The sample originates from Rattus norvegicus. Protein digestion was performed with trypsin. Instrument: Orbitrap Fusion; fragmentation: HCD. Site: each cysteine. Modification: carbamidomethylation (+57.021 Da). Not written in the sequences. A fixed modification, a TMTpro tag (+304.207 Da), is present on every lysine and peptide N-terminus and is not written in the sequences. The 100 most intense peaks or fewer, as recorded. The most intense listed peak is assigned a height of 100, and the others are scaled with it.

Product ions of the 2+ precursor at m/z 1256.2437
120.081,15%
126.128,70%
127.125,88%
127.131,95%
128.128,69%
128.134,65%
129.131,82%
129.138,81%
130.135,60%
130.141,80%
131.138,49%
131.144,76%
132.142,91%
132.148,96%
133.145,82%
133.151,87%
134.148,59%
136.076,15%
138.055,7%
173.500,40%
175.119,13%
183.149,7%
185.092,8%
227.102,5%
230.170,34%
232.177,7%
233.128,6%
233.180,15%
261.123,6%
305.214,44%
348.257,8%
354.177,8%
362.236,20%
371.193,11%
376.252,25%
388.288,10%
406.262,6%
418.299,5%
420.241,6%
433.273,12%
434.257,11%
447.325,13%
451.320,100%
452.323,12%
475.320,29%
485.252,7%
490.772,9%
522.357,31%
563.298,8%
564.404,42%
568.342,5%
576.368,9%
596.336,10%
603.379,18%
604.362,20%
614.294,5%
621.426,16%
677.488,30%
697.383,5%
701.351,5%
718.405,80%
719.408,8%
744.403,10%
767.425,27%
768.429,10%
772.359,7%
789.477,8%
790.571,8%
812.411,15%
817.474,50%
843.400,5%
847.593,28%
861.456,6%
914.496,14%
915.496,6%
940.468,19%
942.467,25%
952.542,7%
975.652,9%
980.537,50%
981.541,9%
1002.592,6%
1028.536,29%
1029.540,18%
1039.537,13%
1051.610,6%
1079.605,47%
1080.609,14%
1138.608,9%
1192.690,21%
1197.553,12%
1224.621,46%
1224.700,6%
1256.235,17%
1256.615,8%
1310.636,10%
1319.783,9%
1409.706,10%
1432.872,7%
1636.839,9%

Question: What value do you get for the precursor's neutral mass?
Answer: The neutral mass is 2510.473 Da, from (m/z − 1.00728) × 2.

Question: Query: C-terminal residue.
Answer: Lysine [K].

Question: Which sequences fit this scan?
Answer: GIQDVYVLSEQQGLLLK
Match confidence: 0.99

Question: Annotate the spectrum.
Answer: reporter ion (126.128), reporter ion (127.125), reporter ion (127.131), reporter ion (128.128), reporter ion (128.134), reporter ion (129.131), reporter ion (129.138), reporter ion (130.135), reporter ion (130.141), reporter ion (131.138), reporter ion (131.144), reporter ion (132.142), reporter ion (132.148), reporter ion (133.145), reporter ion (133.151), reporter ion (134.148), Imm-Y (136.076), whole tag (305.214), b1 (362.236), a2 (447.325), y1 (451.320), y1 isotope (452.323), b2 (475.320), y2 (564.404), b3 (603.379), y3 (677.488), b4 (718.405), b4 isotope (719.408), a5 (789.477), y4 (790.571), b5 (817.474), y5 (847.593), a6 (952.542), y6 (975.652), b6 (980.537), b6 isotope (981.541), a7 (1051.610), b7 (1079.605), b7 isotope (1080.609), b8 (1192.690), p²⁺ (1256.235), y9 (1319.783), y10 (1432.872)
Probably mixed in: AGYTDQVVIGM(+15.99)DVAASEFYR [z=2] - y1 (175.119), b2 (433.273), y3 (485.252), b3 (596.336), y4 (614.294), b4 (697.383), y6 (772.359), b5 (812.411), y7 (843.400), b6 (940.468), y8 (942.467), b7 (1039.537), b8 (1138.608)